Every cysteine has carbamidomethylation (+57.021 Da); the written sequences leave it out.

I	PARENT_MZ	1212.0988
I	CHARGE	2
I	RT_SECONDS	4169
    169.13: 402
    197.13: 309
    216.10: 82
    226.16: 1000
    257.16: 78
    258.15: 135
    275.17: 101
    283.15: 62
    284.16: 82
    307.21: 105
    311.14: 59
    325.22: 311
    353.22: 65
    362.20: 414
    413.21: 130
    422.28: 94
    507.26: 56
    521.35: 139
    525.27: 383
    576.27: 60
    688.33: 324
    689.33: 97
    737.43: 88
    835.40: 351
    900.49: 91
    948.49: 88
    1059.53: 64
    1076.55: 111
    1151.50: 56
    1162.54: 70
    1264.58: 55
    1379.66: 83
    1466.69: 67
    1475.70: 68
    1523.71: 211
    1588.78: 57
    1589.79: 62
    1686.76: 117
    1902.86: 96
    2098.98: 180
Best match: VPKPVSEYGSSTDQIFYYSQK
Probability: 0.99
PTMs: none
Chemical formula: C111H163N25O36
Precursor error: +5.7 ppm
Matched intensity: 95%
Species: Kuenenia stuttgartiensis
Residues the ladder does not order: V1-P2, S6-E7, S11-D13, Q20-K21
Labelled peaks:
226.16  int. PK
362.20  y3+
169.13  a2+
525.27  y4+
835.40  y6+
688.33  y5+
325.22  b3+
197.13  b2+
1523.71  y13+
2098.98  y18+
521.35  b5+
258.15  y2-NH3+
413.21  int. PVSE
1686.76  y14+
1076.55  y8+
307.21  b3-H2O+
275.17  y2+
1902.86  y16+
422.28  b4+
900.49  b8+
737.43  b7+
948.49  y7+
1379.66  y11+
216.10  int. SQ
284.16  int. PVS
257.16  y2-H2O+
1475.70  b14+
1466.69  y12+
1059.53  y8-NH3+
283.15  int. FY-CO
1589.79  b15+ isotope
576.27  int. PVSEY
311.14  int. FY
1588.78  b15+
507.26  y4-H2O+

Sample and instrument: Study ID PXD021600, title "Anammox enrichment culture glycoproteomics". Species listed for the study: Candidatus Kuenenia stuttgartensis and Candidatus Brocadia sapporoensis. Sample details: material: enrichment culture biomass. Proteins were proteolysed with trypsin. For these measurements the instrument was Q Exactive and fragmentation was done by HCD.